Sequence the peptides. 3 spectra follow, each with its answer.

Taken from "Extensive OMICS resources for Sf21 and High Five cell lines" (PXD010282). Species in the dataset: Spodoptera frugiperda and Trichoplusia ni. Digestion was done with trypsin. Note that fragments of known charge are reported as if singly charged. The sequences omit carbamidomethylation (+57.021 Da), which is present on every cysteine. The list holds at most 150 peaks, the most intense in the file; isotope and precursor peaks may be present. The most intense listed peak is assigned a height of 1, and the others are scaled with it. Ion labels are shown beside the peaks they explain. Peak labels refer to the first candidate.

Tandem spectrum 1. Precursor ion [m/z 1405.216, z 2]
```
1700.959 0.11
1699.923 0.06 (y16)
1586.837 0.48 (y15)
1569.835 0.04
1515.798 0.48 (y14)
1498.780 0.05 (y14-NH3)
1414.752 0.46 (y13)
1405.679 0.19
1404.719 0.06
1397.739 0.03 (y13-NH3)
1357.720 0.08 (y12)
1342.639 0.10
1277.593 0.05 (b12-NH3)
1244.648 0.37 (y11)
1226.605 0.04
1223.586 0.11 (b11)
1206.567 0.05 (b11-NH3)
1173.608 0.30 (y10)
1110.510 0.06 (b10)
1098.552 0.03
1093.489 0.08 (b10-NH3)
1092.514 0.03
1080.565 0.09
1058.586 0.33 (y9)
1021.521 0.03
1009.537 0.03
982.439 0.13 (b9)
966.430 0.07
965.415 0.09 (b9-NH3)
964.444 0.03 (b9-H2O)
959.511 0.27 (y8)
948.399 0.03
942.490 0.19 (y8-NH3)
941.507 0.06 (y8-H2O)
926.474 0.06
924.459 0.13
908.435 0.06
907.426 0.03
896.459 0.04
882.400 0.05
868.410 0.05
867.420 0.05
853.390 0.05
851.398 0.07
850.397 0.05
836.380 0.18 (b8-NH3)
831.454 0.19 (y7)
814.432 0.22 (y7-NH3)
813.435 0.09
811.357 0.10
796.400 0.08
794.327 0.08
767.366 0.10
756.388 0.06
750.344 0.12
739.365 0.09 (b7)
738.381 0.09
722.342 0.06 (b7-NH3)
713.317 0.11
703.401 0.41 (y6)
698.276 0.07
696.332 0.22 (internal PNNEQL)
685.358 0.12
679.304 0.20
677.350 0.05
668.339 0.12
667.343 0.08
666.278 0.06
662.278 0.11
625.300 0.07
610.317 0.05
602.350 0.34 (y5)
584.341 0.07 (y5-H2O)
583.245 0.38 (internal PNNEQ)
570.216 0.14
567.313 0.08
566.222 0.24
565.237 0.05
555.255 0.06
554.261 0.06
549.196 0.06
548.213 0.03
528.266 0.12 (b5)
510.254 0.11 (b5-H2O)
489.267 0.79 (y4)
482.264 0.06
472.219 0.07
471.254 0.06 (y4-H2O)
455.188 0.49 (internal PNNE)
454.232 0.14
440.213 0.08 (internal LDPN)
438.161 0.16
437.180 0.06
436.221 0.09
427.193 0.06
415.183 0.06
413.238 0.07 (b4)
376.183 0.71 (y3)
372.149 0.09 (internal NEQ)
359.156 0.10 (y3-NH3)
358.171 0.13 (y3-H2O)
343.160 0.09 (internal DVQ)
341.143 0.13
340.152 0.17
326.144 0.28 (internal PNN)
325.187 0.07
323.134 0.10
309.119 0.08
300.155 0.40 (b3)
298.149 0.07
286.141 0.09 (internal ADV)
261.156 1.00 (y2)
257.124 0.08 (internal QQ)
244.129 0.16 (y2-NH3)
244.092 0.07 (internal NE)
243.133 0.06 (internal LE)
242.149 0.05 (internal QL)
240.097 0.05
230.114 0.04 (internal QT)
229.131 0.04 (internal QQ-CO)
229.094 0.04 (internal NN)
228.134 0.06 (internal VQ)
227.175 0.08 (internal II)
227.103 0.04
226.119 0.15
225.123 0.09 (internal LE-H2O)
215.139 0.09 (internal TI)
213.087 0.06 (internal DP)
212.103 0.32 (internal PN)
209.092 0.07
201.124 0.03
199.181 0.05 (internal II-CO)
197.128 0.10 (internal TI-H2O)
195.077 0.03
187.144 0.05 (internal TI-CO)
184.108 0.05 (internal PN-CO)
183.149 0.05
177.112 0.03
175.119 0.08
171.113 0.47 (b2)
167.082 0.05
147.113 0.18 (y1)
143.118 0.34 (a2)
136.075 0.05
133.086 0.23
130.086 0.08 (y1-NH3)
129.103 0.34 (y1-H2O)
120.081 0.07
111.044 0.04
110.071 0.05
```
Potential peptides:
1. GLELDPNNEQLATGLADVQQTIIDNK (0.99)
Backbone bonds with an ion: 22 of 25

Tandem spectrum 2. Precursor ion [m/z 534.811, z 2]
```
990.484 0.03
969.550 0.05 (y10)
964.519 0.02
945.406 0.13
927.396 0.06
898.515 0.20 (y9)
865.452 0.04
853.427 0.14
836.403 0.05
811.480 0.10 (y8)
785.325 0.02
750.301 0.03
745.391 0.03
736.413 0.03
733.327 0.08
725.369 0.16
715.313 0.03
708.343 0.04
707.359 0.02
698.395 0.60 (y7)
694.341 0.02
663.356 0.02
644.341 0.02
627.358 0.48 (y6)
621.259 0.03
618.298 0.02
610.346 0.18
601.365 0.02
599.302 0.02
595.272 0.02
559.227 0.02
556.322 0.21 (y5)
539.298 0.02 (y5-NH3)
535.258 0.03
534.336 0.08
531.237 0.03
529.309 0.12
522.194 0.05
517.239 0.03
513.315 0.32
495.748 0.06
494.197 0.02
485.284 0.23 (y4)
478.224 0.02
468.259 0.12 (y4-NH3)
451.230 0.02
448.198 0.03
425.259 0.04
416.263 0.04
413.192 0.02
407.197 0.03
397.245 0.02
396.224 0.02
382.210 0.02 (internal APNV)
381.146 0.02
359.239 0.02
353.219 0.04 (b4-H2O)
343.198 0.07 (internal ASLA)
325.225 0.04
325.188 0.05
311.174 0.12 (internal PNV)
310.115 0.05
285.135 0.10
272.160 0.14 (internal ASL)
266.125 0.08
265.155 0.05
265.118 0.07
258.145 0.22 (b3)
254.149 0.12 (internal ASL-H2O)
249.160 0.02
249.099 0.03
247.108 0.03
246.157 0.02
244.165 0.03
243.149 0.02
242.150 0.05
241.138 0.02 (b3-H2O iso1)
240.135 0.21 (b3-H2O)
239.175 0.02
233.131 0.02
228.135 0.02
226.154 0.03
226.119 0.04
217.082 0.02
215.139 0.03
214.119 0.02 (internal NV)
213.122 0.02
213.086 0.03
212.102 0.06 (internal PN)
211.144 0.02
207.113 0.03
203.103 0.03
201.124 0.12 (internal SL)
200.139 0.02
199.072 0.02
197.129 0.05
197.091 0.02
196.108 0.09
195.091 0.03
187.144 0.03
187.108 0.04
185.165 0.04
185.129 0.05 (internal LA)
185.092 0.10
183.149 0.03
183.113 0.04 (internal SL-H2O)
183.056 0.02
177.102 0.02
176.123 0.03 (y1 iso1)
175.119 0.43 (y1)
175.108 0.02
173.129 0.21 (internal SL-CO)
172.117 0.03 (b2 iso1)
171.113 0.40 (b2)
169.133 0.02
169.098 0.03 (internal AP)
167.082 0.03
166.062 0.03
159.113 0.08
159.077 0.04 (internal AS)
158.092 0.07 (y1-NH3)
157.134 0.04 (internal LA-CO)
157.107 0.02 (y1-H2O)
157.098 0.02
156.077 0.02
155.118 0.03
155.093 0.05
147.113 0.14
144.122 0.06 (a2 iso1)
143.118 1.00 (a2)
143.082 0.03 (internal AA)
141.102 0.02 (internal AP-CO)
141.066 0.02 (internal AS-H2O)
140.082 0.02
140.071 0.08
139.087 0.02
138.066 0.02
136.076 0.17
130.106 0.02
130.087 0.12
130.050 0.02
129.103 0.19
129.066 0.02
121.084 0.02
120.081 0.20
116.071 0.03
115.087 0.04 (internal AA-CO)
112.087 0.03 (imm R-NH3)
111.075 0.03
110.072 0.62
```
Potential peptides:
1. VASLAAAPNVR (0.99)
Backbone bonds with an ion: 8 of 10

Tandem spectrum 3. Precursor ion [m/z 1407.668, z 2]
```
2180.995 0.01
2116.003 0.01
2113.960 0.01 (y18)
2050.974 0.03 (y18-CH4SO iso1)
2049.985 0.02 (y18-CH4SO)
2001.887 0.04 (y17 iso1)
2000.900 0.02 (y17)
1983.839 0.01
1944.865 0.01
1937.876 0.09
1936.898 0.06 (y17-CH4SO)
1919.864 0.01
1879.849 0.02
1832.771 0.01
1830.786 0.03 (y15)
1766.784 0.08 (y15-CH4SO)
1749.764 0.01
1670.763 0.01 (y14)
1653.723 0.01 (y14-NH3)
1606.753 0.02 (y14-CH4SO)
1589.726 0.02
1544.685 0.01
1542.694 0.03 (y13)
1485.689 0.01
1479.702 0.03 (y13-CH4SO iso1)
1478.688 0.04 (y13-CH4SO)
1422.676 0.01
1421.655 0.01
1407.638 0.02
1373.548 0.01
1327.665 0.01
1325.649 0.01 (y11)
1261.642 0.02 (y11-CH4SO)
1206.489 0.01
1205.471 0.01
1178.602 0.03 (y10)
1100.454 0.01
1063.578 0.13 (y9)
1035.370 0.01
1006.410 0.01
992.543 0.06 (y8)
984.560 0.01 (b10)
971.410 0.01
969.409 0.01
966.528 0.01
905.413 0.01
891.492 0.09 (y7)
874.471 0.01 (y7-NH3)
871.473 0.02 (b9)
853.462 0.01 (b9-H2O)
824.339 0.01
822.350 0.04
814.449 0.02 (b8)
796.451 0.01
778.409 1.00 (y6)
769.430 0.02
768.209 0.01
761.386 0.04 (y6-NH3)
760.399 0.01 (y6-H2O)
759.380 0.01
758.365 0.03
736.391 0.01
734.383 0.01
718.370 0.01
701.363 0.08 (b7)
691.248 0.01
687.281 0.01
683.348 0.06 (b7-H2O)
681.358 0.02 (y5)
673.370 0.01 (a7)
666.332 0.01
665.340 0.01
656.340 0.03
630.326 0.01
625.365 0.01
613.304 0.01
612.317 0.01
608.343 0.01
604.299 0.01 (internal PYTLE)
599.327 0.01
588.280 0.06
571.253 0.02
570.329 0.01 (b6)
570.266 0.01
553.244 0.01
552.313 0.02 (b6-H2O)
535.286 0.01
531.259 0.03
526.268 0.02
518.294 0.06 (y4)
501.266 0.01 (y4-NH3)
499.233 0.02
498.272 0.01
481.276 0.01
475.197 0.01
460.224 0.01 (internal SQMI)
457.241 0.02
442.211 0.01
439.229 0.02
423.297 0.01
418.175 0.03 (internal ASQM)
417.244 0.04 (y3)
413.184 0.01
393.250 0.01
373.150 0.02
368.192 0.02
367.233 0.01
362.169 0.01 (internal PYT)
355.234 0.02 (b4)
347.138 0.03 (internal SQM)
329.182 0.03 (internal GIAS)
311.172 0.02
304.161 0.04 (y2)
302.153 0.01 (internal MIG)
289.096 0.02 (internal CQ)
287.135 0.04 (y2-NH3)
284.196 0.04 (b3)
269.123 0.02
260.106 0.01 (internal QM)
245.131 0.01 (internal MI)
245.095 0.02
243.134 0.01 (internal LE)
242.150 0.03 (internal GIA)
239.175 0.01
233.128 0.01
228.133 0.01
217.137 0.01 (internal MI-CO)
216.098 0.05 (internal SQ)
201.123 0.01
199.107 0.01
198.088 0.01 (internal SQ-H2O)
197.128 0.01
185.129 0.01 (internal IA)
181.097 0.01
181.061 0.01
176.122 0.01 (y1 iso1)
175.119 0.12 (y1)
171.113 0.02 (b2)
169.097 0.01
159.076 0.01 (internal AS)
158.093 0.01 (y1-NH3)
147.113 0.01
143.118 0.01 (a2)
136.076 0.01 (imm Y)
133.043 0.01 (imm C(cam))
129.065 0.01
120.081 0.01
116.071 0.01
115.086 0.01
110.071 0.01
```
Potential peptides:
1. IGIASQMIGLCQGCM(ox)DATIPYTLER (0.99)
Backbone bonds with an ion: 21 of 24